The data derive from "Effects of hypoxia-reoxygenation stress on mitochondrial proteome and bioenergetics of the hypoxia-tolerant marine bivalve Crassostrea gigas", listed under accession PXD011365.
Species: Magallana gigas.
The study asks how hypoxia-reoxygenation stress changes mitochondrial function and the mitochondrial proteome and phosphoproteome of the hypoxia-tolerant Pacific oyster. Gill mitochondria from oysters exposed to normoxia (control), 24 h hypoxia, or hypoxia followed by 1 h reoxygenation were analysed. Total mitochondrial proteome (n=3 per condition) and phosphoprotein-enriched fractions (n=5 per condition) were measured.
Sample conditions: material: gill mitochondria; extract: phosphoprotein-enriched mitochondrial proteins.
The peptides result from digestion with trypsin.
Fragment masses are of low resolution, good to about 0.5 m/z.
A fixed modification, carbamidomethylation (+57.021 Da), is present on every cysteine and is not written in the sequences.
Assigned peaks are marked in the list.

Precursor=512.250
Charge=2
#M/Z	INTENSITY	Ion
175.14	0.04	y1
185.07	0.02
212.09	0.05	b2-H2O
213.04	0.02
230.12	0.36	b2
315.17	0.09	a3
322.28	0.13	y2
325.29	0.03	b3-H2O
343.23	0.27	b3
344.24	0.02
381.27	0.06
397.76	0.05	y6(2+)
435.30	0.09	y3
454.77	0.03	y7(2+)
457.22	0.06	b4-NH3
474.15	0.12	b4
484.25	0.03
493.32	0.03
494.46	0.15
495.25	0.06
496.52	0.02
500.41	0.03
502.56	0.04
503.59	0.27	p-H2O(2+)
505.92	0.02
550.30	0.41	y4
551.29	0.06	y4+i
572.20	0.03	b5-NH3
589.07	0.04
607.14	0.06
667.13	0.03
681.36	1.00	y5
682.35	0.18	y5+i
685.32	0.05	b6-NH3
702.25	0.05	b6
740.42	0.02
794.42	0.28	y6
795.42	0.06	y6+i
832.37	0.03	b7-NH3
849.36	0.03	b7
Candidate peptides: {"DNIMDLFR": 0.99}
Modifications: none
Calculated monoisotopic mass: 1022.4855 Da
Explained intensity: 85%
Bonds covered: 7 of 7
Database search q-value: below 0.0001